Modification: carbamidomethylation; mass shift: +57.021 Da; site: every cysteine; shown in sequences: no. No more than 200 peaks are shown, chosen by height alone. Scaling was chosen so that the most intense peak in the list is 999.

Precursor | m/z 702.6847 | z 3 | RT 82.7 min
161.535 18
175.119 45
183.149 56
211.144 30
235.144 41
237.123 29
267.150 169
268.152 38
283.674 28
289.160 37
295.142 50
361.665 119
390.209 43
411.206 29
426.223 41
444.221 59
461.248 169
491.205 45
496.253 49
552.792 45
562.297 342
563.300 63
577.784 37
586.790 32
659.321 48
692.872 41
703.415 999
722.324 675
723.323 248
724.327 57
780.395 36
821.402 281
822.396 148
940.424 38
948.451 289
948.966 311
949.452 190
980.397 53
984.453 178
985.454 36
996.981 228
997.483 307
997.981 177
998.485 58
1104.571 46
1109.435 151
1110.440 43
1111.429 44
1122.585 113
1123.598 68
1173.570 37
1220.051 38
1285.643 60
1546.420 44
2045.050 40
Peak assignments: 175.119 = y1 +R; 289.160 = y2 +N; 390.209 = y3 +T; 461.248 = y4 +A; 562.297 = y5 +T; 722.324 = y6 +C; 361.665 = y6++; 821.402 = y7 +V; 411.206 = y7++; 984.453 = y8 +Y; 948.451 = y17++; 996.981 = y18++ +P; 211.144 = b2 +LP; 1122.585 = b11; 1285.643 = b12 +Y; 692.872 = b13++ +V; 444.221 = y4-NH3; 1104.571 = b11-H2O; 552.792 = b11-H2O++; 183.149 = a2; 563.300 = y5 isotope; 723.323 = y6 isotope; 724.327 = y6 2nd isotope; 985.454 = y8 isotope; 997.483 = y18++ isotope; 997.981 = y18++ 2nd isotope; 998.485 = y18++ 3rd isotope; 1123.598 = b11 isotope
Candidate: LPSVRPQDAGTYVCTATNR (confidence 0.99)
Chemical formula: C88H144N28O30S
Calculated monoisotopic mass: 2105.0324 Da
Error: -0.1 ppm
Source protein: Basement membrane-specific heparan sulfate proteoglycan core protein (HSPG2, P98160)
Measured neutral mass: 2105.032 Da

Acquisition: Sample from Homo sapiens. Sample details: strain: OVCAR433; material: exosomes from cell culture; health: epithelial ovarian cancer; method: Q Exactive LC-MS/MS. Fragmented using HCD.